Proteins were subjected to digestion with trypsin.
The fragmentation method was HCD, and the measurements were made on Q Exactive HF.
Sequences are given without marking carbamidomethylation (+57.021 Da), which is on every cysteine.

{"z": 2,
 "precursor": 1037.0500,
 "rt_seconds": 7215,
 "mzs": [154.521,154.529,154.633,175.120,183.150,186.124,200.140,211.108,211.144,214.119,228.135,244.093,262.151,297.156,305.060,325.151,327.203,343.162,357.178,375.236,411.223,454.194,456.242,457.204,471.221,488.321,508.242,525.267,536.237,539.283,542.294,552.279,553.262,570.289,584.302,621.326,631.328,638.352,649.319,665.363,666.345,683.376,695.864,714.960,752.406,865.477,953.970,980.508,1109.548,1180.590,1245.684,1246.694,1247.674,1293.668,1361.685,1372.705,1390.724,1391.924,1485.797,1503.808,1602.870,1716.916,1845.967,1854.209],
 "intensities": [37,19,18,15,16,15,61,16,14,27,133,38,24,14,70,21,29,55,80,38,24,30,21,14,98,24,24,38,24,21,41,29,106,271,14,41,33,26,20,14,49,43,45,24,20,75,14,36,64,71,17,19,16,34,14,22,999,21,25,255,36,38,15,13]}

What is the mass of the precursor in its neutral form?
It is 2072.085 Da, since (m/z − 1.00728) × 2 gives that value.

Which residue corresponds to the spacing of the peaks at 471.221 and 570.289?
That is a gap of 99.068, so it matches valine (V) (residue mass 99.068).

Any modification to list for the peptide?
No reportable modification.

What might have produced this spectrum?
  NLENVLPLAEDFTEILSR - 99%

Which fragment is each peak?
| m/z | ion |
|---|---|
| 175.12 | y1 |
| 183.15 | internal LP-28 |
| 186.12 | internal NV-28 |
| 200.14 | a2 |
| 211.11 | b2-17 |
| 211.14 | internal LP |
| 214.12 | internal NV |
| 228.14 | b2 |
| 244.09 | internal EN |
| 262.15 | y2 |
| 325.15 | internal ENV-18 |
| 327.20 | internal NVL |
| 343.16 | internal ENV |
| 357.18 | b3 |
| 375.24 | y3 |
| 411.22 | internal PLAE |
| 454.19 | b4-17 |
| 471.22 | b4 |
| 488.32 | y4 |
| 542.29 | a5 |
| 552.28 | b5-18 |
| 553.26 | b5-17 |
| 570.29 | b5 |
| 665.36 | b6-18 |
| 666.35 | b6-17 |
| 683.38 | b6 |
| 695.86 | y12(2+) |
| 752.41 | y13(2+) |
| 865.48 | y7 |
| 980.51 | y8 |
| 1109.55 | y9 |
| 1180.59 | y10 |
| 1293.67 | y11 |
| 1372.71 | y12-18 |
| 1390.72 | y12 |
| 1485.80 | y13-18 |
| 1503.81 | y13 |
| 1602.87 | y14 |
| 1716.92 | y15 |
| 1845.97 | y16 |